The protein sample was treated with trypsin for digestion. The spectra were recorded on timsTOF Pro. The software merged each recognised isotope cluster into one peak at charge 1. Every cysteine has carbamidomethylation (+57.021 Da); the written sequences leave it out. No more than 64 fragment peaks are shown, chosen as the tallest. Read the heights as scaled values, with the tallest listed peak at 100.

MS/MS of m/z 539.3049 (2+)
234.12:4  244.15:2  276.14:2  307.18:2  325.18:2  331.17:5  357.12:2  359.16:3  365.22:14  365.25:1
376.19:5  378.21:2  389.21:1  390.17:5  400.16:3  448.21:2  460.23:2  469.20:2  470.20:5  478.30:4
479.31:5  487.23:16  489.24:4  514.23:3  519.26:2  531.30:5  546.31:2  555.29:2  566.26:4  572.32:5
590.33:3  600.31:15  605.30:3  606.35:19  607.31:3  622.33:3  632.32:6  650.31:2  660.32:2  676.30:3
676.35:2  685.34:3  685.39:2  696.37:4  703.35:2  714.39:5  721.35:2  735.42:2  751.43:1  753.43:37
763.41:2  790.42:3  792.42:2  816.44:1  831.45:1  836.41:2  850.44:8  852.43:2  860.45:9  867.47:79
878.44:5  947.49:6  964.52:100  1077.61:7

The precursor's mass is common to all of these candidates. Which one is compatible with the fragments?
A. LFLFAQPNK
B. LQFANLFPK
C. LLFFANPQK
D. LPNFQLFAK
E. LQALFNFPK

Best fit: D
The counts of b and y ions that match are 1 for A, 2 for B, 1 for C, 8 for D and 1 for E.

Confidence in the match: 0.99
Matched peaks: 365.22 is y3; 478.30 is y4; 606.35 is y5; 753.43 is y6; 867.47 is y7; 964.52 is y8; 600.31 is b5; 860.45 is b7; 850.44 is y7-NH3; 947.49 is y8-NH3; 307.18 is b3-H2O; 696.37 is b6-NH3; 572.32 is a5; 487.23 is int(PNFQ)